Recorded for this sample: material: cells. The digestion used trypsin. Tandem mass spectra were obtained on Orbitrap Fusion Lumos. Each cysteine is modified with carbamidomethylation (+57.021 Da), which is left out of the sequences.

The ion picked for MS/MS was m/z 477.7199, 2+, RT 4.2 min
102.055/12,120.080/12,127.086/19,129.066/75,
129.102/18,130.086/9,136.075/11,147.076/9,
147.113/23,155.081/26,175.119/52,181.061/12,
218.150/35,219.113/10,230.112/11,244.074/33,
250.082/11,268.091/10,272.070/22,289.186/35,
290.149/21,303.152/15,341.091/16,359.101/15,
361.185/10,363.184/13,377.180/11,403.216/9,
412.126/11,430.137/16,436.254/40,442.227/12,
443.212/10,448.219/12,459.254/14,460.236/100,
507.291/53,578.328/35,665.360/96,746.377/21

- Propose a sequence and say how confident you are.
  1. ECSAAFAAK | 99%

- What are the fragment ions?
  y1+ 147.113; y2+ 218.150; y3+ 289.186; y4+ 436.254; y5+ 507.291; y6+ 578.328; y7+ 665.360; y1-H2O+ 129.102; y1-NH3+ 130.086; b2-H2O+ 272.070; b3-H2O+ 359.101; b4-H2O+ 430.137; a1+ 102.055; int AF 219.113; int SAA 230.112; int AAF 290.149; int AAFA 361.185; int SAAF 377.180; Imm-F 120.080

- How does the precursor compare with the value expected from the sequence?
  Referenced to the computed m/z of 477.7211, the error is -2.5 ppm.

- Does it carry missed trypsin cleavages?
  No, none.